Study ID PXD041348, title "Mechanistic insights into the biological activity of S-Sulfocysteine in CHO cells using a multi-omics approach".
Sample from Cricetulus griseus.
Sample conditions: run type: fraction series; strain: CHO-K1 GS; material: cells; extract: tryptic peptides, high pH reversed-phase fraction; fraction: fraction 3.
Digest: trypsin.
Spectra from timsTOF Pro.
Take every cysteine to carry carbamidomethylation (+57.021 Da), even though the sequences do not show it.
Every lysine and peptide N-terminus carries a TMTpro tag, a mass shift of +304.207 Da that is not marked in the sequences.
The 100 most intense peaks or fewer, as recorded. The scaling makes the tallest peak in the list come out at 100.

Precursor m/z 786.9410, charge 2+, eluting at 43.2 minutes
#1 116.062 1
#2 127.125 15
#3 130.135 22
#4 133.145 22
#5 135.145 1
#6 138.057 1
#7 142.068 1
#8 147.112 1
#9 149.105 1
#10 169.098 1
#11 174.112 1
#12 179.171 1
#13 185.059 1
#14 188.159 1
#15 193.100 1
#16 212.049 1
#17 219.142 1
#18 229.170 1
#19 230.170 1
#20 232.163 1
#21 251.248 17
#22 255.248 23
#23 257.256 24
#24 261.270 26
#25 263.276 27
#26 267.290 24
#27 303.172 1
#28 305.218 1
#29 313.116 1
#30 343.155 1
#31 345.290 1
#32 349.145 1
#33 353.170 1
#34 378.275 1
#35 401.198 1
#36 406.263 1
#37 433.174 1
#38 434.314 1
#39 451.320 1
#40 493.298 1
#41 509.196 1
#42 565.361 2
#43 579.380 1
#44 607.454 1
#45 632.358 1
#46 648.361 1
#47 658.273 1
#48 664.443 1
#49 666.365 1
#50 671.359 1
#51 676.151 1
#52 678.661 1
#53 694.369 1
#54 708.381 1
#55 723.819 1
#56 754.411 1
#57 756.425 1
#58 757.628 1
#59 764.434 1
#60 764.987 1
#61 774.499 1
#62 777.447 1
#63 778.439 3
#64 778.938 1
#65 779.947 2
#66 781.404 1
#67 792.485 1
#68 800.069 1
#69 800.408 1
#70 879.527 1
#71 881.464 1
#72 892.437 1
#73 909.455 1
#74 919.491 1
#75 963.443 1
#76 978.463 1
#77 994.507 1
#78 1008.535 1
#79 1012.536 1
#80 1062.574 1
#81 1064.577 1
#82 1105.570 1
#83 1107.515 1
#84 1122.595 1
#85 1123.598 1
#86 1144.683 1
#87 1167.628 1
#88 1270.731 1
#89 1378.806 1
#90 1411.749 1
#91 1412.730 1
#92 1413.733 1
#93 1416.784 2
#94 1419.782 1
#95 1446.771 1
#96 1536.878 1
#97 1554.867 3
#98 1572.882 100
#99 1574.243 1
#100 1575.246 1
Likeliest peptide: TSSNSQVNK 0.90
Mods: only the fixed ones
Mass error: -5.7 ppm
Bonds covered: 7 of 8
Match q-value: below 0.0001
Residues the ladder does not order: S3-N4
Interpreted peaks: 127.125 -> reporter, 130.135 -> reporter, 133.145 -> reporter, 135.145 -> reporter, 406.263 -> b1, 451.320 -> y1, 493.298 -> b2, 565.361 -> y2, 664.443 -> y3, 694.369 -> b4, 778.439 -> precursor-NH3++, 778.938 -> precursor-NH3++ isotope, 781.404 -> b5, 792.485 -> y4, 879.527 -> y5, 881.464 -> a6, 892.437 -> b6-NH3, 909.455 -> b6, 1008.535 -> b7, 1062.574 -> y7-H2O, 1167.628 -> y8, 1572.882 -> precursor